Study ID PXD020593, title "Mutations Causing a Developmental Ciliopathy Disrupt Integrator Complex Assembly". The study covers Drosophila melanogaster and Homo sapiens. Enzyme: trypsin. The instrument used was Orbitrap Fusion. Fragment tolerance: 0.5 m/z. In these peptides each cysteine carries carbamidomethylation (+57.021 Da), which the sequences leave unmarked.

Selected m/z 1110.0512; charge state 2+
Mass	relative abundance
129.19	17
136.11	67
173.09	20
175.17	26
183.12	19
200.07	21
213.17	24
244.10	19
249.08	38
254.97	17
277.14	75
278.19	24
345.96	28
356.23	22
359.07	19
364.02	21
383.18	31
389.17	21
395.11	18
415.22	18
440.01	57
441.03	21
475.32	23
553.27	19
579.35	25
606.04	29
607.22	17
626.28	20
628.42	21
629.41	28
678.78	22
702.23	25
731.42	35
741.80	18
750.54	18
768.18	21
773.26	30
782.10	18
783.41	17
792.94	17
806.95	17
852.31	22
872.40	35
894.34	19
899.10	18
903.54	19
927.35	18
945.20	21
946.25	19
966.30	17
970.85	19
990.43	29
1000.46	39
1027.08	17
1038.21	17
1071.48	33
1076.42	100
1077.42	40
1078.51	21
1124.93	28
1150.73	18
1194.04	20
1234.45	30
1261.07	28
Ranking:
1) YLYLSTEDYAQVANLNSVR (0.99)
Chemical formula: C99H151N25O33
Theoretical neutral mass: 2218.0906 Da
Precursor error: -1.2 ppm
Explained intensity: 28%
Protein match: Acetyl-CoA carboxylase, isoform A (Acc, A1Z784)
Residues the ladder does not order: Y1-L2, S5-D8, N14-L15, N16-V18
Assigned peaks: 277.14 -> b2, 440.01 -> b3, 1000.46 -> y9, 249.08 -> a2, 872.40 -> y8, 1071.48 -> y10, 773.26 -> y7, 1234.45 -> y11, 175.17 -> y1, 702.23 -> y6, 475.32 -> y4, 852.31 -> b7-H2O, 441.03 -> b3 isotope, 553.27 -> b4